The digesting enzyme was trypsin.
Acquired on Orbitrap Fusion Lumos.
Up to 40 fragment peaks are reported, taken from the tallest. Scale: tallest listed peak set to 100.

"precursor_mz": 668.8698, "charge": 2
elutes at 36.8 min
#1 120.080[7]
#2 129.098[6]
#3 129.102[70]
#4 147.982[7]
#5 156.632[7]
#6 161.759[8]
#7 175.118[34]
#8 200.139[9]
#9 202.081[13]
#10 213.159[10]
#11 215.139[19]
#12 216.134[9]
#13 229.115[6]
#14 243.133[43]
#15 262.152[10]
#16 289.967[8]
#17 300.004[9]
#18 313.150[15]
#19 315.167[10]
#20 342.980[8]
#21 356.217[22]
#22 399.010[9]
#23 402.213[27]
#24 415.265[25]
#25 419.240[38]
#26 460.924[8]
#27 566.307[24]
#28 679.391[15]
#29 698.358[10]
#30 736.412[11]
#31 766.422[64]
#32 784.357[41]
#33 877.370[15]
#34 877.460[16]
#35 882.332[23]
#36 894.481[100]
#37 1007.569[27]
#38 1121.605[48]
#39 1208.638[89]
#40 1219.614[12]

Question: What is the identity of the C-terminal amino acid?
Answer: R, arginine.

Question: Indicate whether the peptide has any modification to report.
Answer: No.

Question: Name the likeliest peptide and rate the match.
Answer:
* KSNIQSIFPFR, confident

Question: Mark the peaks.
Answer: 120.08 imm. F, 175.12 y1+, 202.08 int SN, 216.13 b2+, 313.15 b3-NH3+, 315.17 int SNI, 402.21 y3-NH3+, 419.24 y3+, 566.31 y4+, 679.39 y5+, 766.42 y6+, 877.46 y7-NH3+, 894.48 y7+, 1007.57 y8+, 1121.61 y9+, 1208.64 y10+

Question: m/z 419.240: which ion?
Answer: m/z 419.240 represents y3+, namely the last 3 residues (PFR), charge 1+.

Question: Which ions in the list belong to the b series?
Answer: b2.

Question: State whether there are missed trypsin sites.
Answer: Yes; the enzyme missed 1, after K1.